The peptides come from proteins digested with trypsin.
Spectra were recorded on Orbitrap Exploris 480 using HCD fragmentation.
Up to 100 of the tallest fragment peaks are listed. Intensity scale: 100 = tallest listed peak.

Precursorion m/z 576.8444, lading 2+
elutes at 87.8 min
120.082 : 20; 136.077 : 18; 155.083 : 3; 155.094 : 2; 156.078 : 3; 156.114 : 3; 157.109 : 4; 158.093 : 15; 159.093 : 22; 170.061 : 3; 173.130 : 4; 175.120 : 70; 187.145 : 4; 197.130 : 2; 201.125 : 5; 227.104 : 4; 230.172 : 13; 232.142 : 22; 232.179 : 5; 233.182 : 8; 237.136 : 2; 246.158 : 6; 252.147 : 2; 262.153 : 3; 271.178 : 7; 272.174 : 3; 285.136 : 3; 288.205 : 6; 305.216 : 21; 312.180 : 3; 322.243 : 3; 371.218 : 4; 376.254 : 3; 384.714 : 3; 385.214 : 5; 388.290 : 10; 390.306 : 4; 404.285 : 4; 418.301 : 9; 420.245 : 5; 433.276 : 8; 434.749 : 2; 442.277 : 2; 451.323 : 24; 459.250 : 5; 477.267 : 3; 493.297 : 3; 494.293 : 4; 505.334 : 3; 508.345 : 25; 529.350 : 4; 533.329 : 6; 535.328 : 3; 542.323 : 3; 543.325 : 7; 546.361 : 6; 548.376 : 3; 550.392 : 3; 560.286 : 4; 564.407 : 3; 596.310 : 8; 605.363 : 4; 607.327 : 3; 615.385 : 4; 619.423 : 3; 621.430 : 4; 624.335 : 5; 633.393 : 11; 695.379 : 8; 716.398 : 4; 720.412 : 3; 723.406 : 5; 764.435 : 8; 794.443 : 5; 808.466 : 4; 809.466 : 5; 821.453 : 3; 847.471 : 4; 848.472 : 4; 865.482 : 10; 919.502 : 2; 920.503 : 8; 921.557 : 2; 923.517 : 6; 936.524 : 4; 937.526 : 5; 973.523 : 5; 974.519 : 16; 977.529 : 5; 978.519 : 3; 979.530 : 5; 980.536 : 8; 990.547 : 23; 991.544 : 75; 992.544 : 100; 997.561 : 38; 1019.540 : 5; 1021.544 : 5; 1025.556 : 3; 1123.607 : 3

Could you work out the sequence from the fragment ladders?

The precursor has m/z 576.8444 and charge 2+, which gives a neutral mass of 1151.674 Da.

y series, C-terminal end first, starting from the mass of water plus a proton (19.018):
y1 175.120: +156.102 = R
y2 288.205: +113.085 = L/I
y ion 607.327: +319.122 = an unread stretch
y ion 720.412: +113.085 = L/I
From the final y ion to the whole peptide (MH+): 432.27 = Q with the terminal +304.21

We read the b series from the N-terminus, starting from a proton (1.007):
b1 433.276: +432.269 = Q with the terminal +304.21
b2 546.361: +113.085 = L/I
b3 633.393: +87.032 = S
b4 764.435: +131.042 = M
b5 865.482: +101.047 = T
Subtract the last b ion from the whole peptide (MH+, less water): 269.19 = a mass that would fit L/I + R

(+304.21)-QLSMTLR, calculated mass 1151.666 Da, is the peptide that was matched. The steps do not tell L from I, so the letters chosen there are not shown by the ladders.

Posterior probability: 0.99
Identified fragments:
y1+ 175.120
intact tag 305.216
y1-NH3+ 158.093
b3+ 633.393
b5+ 865.482
b1+ 433.276
b4+ 764.435
y2-NH3+ 271.178
y2+ 288.205
b2+ 546.361
y1-H2O+ 157.109
b5-H2O+ 847.471
b3-H2O+ 615.385
y6+ 720.412
y5+ 607.327